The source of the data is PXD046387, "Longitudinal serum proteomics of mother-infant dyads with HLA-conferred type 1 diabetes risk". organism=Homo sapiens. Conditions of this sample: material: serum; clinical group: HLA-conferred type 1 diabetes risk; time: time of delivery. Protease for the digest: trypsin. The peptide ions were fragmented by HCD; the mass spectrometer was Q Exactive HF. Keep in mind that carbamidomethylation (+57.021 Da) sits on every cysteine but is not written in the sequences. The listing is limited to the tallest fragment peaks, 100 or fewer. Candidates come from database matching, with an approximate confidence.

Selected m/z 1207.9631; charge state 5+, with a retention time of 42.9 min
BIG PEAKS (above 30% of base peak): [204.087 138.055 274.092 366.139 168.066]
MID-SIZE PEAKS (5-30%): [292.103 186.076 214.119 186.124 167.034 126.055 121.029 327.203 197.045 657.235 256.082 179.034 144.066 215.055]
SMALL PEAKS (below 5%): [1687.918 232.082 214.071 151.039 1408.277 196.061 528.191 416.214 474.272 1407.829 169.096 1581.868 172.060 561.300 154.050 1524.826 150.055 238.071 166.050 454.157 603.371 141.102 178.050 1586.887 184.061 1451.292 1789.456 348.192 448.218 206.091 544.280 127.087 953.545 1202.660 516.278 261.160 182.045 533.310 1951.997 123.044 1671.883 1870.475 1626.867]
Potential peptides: unknown
Measured neutral mass: 6034.779 Da